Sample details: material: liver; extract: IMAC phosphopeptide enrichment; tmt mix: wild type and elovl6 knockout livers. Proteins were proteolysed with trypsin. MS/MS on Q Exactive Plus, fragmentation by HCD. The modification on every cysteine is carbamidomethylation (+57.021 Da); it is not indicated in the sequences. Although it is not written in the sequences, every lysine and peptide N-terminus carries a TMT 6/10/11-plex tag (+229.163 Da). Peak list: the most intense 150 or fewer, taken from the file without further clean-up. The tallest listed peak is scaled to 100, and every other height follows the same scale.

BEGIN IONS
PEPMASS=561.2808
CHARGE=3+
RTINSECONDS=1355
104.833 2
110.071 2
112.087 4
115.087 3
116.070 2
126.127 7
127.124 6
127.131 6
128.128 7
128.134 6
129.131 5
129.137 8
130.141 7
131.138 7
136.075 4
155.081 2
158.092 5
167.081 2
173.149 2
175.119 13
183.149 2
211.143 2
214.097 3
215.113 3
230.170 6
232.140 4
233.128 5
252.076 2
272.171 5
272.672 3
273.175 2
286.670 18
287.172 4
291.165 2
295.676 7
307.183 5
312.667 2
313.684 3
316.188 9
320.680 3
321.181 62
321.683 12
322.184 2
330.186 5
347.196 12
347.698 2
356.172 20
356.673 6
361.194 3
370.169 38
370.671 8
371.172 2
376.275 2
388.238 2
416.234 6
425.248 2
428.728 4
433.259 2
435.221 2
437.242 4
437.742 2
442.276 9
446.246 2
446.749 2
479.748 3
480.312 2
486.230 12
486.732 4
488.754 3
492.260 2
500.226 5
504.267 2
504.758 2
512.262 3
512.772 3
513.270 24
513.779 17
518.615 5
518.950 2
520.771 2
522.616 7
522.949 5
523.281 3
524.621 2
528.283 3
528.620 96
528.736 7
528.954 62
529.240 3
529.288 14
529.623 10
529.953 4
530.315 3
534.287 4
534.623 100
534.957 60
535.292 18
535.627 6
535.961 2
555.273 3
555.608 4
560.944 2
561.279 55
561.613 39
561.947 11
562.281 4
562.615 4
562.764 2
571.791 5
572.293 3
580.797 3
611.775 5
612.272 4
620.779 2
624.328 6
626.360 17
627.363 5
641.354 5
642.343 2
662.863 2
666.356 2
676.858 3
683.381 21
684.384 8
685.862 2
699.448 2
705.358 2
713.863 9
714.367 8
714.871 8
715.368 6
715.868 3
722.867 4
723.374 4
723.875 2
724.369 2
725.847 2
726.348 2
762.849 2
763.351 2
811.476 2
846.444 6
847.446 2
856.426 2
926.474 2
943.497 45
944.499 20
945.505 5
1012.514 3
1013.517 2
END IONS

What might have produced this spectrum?
GERS(+79.97)PYGPSPLGR
Confidence in the match: high, 99%

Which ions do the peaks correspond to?
112.087 imm. R-NH3
126.127 reporter
127.124 reporter
127.131 reporter
128.128 reporter
128.134 reporter
129.131 reporter
129.137 reporter
130.141 reporter
131.138 reporter
136.075 imm. Y
155.081 internal GP
158.092 y1-NH3
175.119 y1
183.149 internal PL-CO
211.143 internal PL
215.113 y2-NH3
230.170 whole tag
232.140 y2
286.670 b3++
287.172 b3++ iso1
313.684 y6++
321.181 b4-H3PO4++
321.683 b4-H3PO4++ iso1
322.184 b4-H3PO4++ iso2
370.169 b4++
370.671 b4++ iso1
371.172 b4++ iso2
388.238 a2
416.234 b2
425.248 y4-NH3
442.276 y4
479.748 b7-H3PO4++
500.226 b6++
528.620 p-H3PO4+++
528.736 b7++
528.954 p-H3PO4+++ iso1
529.240 b7++ iso1
529.288 p-H3PO4+++ iso2
529.623 p-H3PO4+++ iso3
555.273 p-H2O+++
555.608 p-NH3+++
561.279 p+++
561.613 p+++ iso1
561.947 p+++ iso2
562.281 p+++ iso3
571.791 b9-H3PO4++
572.293 b9-H3PO4++ iso1
611.775 b9-H2O++
612.272 b9-H2O++ iso1
620.779 b9++
626.360 y6
627.363 y6 iso1
641.354 b4-H3PO4
666.356 y7-NH3
676.858 b11-H3PO4++
683.381 y7
684.384 y7 iso1
725.847 b11++
726.348 b11++ iso1
846.444 y8
847.446 y8 iso1
926.474 y9-NH3
943.497 y9
944.499 y9 iso1
945.505 y9 iso2
1012.514 y10-H3PO4
1013.517 y10-H3PO4 iso1

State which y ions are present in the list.
y1, y2, y4, y6, y7, y8 and y9.

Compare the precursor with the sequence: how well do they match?
The calculated m/z comes out at 561.2802, for an error of +1.1 ppm.

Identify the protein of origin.
CTAGE family member 5 precursor (mia2, A0AB13AB75), residues 2364 to 2376.